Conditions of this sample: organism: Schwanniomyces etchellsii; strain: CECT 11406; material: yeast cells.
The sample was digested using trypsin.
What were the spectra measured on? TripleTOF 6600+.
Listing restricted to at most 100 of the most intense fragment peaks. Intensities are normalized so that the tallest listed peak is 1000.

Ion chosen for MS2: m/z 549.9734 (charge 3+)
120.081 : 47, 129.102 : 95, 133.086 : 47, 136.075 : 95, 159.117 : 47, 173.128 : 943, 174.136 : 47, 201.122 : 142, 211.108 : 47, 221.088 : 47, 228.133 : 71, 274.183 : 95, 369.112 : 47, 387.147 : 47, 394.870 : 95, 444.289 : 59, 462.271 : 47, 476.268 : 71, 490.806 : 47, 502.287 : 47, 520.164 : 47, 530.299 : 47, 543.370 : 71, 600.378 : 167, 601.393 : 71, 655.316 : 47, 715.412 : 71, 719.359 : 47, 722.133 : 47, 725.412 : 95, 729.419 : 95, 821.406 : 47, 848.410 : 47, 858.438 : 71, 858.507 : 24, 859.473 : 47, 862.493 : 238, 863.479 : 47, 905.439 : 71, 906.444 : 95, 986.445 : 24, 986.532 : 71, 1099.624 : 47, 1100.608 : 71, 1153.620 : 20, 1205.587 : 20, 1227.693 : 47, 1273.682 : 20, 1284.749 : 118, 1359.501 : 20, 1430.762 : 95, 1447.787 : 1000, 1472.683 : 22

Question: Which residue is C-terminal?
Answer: Arginine, i.e. R.

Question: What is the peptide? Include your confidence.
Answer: SIYGKLQEEGVVAVR [high]

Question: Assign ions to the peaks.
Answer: imm(Y) at 136.075 | a2 at 173.128 | b2 at 201.122 | y2 at 274.183 | int QEE at 387.147 | y4 at 444.289 | int IYGK at 462.271 | y5 at 543.370 | y6 at 600.378 | y7 at 729.419 | y9 at 986.532 | y10 at 1099.624 | y11 at 1227.693 | y12 at 1284.749 | y13-17 at 1430.762 | y13 at 1447.787

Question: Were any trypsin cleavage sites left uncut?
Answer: The missed-cleavage count is 1, with no cut after K5.

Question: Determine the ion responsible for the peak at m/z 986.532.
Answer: Identity of m/z 986.532: y9 - the last 9 residues (QEEGVVAVR), charge 1+.

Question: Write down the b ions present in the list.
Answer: b2.